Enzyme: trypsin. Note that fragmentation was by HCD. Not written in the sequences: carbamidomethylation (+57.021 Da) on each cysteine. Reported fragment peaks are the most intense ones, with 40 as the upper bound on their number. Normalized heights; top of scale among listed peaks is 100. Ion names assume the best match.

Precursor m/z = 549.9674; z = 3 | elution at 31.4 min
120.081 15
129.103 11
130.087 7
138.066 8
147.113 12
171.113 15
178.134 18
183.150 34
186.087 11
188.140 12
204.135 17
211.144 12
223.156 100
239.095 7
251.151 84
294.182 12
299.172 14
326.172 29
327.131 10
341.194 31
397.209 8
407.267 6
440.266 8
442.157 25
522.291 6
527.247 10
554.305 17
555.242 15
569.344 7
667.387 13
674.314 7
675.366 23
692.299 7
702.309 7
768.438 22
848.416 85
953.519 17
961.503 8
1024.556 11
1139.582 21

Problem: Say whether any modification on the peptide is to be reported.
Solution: No modifications to list.

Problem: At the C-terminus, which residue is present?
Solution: Lysine, K.

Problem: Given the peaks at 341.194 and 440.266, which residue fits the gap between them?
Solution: Here the gap is 99.072, a match for valine (V) with its residue mass of 99.068.

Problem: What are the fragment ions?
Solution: y1 +K = 147.113 | y2 +G = 204.135 | y3 +H = 341.194 | y4 +V = 440.266 | y5 +N = 554.305 | y6 +L = 667.387 | y7 +T = 768.438 | y9 +GQ = 953.519 | y10 +A = 1024.556 | y11 +D = 1139.582 | y13 2+ +PL = 675.366 | b2 +LG = 171.113 | b3 +Q = 299.172 | y1-H2O = 129.103 | y1-NH3 = 130.087 | PLD internal = 326.172 | PLDA internal = 397.209

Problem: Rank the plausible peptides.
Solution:
- LGQPLDAGQTLNVHGK	0.99
Likely interfering peptide: HLPNDDLFK [z=2] - b2 = 251.151 | y2 = 294.182 | y3 = 407.267 | y4 = 522.291 | b6 = 692.299 | y7 = 848.416 | y8 = 961.503